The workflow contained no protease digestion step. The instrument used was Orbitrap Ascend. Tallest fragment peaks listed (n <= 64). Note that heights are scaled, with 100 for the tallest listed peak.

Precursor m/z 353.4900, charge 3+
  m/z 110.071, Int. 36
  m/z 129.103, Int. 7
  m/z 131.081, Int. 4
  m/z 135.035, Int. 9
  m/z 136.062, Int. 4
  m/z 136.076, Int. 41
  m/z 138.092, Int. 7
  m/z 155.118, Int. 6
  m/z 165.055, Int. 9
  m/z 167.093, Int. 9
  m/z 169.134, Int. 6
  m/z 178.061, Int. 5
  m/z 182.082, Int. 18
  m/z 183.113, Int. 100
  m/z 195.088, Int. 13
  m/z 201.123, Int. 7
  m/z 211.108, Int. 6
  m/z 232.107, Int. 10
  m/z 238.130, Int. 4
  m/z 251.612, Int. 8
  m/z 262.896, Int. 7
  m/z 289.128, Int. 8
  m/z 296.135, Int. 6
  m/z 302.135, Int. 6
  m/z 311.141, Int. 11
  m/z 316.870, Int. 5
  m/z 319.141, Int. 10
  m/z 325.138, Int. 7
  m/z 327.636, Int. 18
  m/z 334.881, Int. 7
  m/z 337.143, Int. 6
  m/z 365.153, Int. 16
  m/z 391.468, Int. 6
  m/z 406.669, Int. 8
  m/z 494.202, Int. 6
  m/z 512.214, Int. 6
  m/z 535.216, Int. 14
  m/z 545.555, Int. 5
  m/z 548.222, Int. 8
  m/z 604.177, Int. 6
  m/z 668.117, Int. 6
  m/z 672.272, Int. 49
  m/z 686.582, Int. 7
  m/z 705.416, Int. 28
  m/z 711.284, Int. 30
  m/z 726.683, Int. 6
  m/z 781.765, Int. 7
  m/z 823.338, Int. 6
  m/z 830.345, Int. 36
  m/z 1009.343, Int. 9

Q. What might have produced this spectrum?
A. EVTGHTDHY
Probability correct: 99%

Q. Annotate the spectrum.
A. y1 (182.082), y2 (319.141), y4 (535.216), y5 (672.272), y6++ (365.153), y7 (830.345), y5-H2O++ (327.636), y6-H2O (711.284), y7-H2O++ (406.669), b2-H2O (211.108), a2 (201.123), internal GH-CO (167.093), internal GH (195.088), internal TGH (296.135), imm. H (110.071), imm. Y (136.076)